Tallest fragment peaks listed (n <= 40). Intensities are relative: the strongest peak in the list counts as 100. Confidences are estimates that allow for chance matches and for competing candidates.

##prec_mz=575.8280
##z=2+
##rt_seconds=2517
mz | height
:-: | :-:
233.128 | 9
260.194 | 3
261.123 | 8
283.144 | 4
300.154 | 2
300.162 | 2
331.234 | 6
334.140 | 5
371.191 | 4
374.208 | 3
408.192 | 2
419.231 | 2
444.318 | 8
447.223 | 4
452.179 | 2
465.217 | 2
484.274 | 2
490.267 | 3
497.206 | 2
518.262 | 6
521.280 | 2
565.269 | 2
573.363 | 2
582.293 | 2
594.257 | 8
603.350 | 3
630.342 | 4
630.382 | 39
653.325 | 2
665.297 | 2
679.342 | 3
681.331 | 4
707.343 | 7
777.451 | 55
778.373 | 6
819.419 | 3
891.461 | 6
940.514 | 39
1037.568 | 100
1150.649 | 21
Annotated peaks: {"y2": 260.194, "y3": 331.234, "y4": 444.318, "y5": 573.363, "y6": 630.382, "y7": 777.451, "y8": 940.514, "y9": 1037.568, "b3": 374.208, "b4": 521.280, "b6": 707.343, "b8": 891.461, "a6": 679.342, "precursor": 1150.649, "internal PY-CO": 233.128, "internal PY": 261.123, "internal GEL": 300.154, "internal FGE": 334.140, "internal GELA": 371.191, "internal PYF": 408.192, "internal FGEL": 447.223, "internal YFGE": 497.206, "internal PYFGE": 594.257}
Putative IDs:
  LPYFGELALK, probability 0.99
Modifications: none
Formula: C57H87N11O14
Error: -1.7 ppm
Matched intensity: 87%
Backbone bonds with an ion: 8 of 9
From protein: Acetolactate synthase (CCNA_00397, A0A0H3C5S6)
Measured neutral mass: 1149.641 Da
Order taken from the database: L9-K10

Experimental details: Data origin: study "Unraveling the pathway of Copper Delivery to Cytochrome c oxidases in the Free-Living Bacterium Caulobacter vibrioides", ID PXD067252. The sample was sourced from Caulobacter vibrioides NA1000. Digest: trypsin. Tandem mass spectra were obtained on timsTOF Pro.